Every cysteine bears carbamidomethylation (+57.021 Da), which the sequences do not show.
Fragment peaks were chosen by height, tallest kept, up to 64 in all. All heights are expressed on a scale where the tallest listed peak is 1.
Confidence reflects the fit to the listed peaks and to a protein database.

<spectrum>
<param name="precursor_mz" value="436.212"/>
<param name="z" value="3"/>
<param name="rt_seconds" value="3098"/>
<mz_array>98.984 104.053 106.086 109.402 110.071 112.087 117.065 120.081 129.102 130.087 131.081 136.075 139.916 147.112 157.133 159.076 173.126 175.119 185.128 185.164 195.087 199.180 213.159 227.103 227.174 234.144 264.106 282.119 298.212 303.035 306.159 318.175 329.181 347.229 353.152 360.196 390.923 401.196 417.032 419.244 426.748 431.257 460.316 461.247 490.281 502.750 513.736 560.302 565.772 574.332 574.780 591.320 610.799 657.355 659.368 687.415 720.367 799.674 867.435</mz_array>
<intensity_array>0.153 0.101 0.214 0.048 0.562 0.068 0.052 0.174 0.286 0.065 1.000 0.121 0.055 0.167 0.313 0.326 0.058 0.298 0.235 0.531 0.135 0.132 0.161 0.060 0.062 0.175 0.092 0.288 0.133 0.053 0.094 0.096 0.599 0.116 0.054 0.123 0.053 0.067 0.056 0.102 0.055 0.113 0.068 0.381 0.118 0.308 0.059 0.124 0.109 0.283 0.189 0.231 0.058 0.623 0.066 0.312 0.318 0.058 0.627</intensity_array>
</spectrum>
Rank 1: SASGHFETALMR
Probability: 99%
Other candidates: none close
Molecular formula: C55H87N17O18S; Intensity explained: 40%; Bonds covered: 8 of 11; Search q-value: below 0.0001; Species: Bacillus atrophaeus; Observed mass: 1305.614 Da; Order not fixed by the main ion series: S1-A2, S3-G4, E7-T8
Peak identities:
- y1, 175.119
- y2, 306.159
- y3, 419.244
- y4, 490.281
- y6, 720.367
- y7, 867.435
- y8²⁺, 502.750
- y10²⁺, 574.780
- b2, 159.076
- y10-H2O²⁺, 565.772
- a2, 131.081
- internal-SGH, 282.119
- immonium M, 104.053
- immonium H, 110.071
- immonium R-NH3, 112.087
- immonium F, 120.081
Looks chimeric with: AIIITGAGR, 2+, precursor 436.27. Ions: b2 185.128, b3 298.212, y4 360.196, y5 461.247, y6 574.332, y7 687.415

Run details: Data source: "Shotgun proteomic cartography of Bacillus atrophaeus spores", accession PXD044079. Sample source (organism): Bacillus atrophaeus ATCC 9372. Sample conditions: strain: ATCC 9372; material: spores; extract: SDS-PAGE single band, trypsin digest. For digestion, trypsin was used. The instrument was Q Exactive HF.